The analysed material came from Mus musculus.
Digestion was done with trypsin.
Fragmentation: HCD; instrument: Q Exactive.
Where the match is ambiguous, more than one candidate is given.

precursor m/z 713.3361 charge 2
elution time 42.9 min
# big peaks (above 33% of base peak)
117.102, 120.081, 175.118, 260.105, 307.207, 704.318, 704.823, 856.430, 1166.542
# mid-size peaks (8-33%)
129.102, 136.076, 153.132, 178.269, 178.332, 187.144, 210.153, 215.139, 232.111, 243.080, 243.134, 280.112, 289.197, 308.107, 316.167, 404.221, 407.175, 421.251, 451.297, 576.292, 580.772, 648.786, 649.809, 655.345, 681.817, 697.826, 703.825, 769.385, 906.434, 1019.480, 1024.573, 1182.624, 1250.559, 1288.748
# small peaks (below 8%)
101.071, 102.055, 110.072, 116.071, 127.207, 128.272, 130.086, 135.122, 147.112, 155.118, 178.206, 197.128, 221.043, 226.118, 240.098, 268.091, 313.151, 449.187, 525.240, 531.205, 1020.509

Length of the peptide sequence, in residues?
The peptide has 12 residues.

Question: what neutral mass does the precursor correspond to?
Take the m/z, subtract 1.00728, multiply what remains by 2, and you get 1424.658 Da.

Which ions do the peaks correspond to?
- 153.132: y1 +K(+6)
- 210.153: y2 +G
- 307.207: y3 +P
- 421.251: y4 +N
- 655.345: y6 +SF
- 769.385: y7 +N
- 856.430: y8 +S
- 1019.480: y9 +Y
- 1166.542: y10 +F
- 260.105: b2 +VC(cam)
- 407.175: b3 +F
- 135.122: y1-H2O
- 289.197: y3-H2O
- 404.221: y4-NH3
- 232.111: a2
- 704.318: p-H2O^2
- 704.823: p-NH3^2
- 280.112: int. C(cam)F-CO
- 308.107: int. C(cam)F
- 120.081: Imm-F
- 136.076: Imm-Y

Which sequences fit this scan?
VC(cam)FYSNSFNPGK(+6)
How sure: secure

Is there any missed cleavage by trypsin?
No.